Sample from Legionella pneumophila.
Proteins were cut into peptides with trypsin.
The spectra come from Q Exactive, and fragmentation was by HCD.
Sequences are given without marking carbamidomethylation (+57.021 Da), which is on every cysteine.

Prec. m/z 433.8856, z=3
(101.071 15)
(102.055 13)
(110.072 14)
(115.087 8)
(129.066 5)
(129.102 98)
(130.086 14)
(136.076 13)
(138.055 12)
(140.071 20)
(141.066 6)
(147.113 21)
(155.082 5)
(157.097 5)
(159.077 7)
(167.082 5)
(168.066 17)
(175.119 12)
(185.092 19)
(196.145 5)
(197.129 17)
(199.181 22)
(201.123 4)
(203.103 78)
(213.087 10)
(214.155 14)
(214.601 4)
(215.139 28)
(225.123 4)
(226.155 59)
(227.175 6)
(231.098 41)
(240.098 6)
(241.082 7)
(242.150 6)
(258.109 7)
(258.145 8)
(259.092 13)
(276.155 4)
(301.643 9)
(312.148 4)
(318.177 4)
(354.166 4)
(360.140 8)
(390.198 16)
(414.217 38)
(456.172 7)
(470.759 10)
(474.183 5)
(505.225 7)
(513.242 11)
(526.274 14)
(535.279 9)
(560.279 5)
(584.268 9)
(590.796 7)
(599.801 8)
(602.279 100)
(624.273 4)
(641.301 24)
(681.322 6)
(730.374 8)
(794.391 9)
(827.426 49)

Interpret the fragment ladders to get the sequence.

Converting the precursor at m/z 433.8856 (3+) to neutral mass gives 1298.635 Da.

The y series is read from the C-terminus and starts from water plus a proton (19.018):
y1 147.113: +128.095 = K
y2 276.155: +129.042 = E
y3 390.198: +114.043 = N
y4 505.225: +115.027 = D
y5 602.279: +97.054 = P
y6 730.374: +128.095 = K
y7 827.426: +97.052 = P
From the final y ion to the whole peptide (MH+): 472.22 = an unresolved gap

b series, N-terminal end first, starting from the mass of a proton (1.007):
b2 231.098: +230.091 = a gap that may be E + T, or M + V (this step gives no order)
b3 360.140: +129.042 = maybe E

Between the cleavages of b 360.140 and y 827.426, by the precursor mass: 113.08 = L/I

What the steps support is [230.091 Da][129.042 Da]LPKPDNEK; they leave the rest open. L stands for leucine or isoleucine, which have the same mass.

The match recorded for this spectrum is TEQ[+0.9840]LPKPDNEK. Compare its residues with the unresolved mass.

TE weighs 230.090, for the gap of 230.091.
Q[+0.9840] weighs 129.043, for the gap of 129.042.
The whole peptide comes to 1298.635 Da, against 1298.635 measured.

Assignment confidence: almost certain
Explained peaks: y5+ at 602.279, y1-H2O+ at 129.102, a2+ at 203.103, int. PK at 226.155, y7+ at 827.426, b2+ at 231.098, y7++ at 414.217, y1+ at 147.113, y3+ at 390.198, y1-NH3+ at 130.086, y9-H2O++ at 526.274, immonium E at 102.055, int. EQ[+0.9840] at 259.092, y8++ at 470.759, b2-H2O+ at 213.087, y5++ at 301.643, y5-H2O+ at 584.268, y9++ at 535.279, b3+ at 360.140, y10++ at 599.801, y2-H2O+ at 258.145, y6+ at 730.374, int. PDNE at 456.172, y4+ at 505.225, y10-H2O++ at 590.796, int. EQ[+0.9840]-H2O at 241.082, int. PKPDNE at 681.322, y2+ at 276.155